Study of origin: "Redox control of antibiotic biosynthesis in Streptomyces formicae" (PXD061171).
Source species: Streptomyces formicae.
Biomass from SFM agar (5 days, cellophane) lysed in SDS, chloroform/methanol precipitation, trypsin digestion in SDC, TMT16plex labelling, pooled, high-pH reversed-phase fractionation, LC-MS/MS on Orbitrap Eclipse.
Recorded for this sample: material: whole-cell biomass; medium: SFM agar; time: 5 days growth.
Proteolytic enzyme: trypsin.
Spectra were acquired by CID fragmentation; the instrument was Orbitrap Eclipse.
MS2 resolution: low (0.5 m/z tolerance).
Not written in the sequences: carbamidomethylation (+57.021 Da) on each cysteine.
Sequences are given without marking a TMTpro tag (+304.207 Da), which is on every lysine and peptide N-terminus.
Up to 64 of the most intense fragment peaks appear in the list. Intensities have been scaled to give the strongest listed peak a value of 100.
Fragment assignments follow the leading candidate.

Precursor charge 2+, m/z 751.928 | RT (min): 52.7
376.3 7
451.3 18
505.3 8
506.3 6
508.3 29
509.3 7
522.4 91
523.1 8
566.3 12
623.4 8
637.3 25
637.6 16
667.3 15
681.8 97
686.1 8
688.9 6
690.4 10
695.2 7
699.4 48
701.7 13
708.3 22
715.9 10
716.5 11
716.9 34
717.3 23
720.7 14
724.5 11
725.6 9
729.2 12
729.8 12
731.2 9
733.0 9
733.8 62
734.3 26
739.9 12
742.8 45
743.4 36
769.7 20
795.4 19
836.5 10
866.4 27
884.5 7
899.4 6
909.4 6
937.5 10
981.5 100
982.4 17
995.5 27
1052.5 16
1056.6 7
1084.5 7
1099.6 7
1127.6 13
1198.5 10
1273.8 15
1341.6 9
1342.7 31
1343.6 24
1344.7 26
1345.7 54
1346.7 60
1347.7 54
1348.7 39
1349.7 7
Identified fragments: y1 +K at 451.3 | y2 +G at 508.3 | y3 +E at 637.3 | y5 +SA at 795.4 | y6 +N at 909.4 | y7 +F at 1056.6 | y8 +A at 1127.6 | b1 +A at 376.3 | b6 at 866.4 | b7 +E at 995.5 | b8 +G at 1052.5 | a3 at 566.3 | b4-H2O or y4-H2O at 690.4 | b4 or y4 at 708.3 | p-H2O++ at 742.8 | y2 13C at 509.3
Peptide: AAFNSAEGK [secure]
Molecular formula: C54[13C]14H109N13[15N]4O20
Bonds covered: 7 of 8
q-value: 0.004
Source protein: Sugar uptake ABC transporter sugar-binding protein (KY5_7913, A0A291QMI5)
Residues: 225-233
Species: Streptomyces formicae
Observed mass: 1501.841 Da
Stretches of unproven order: S5-A6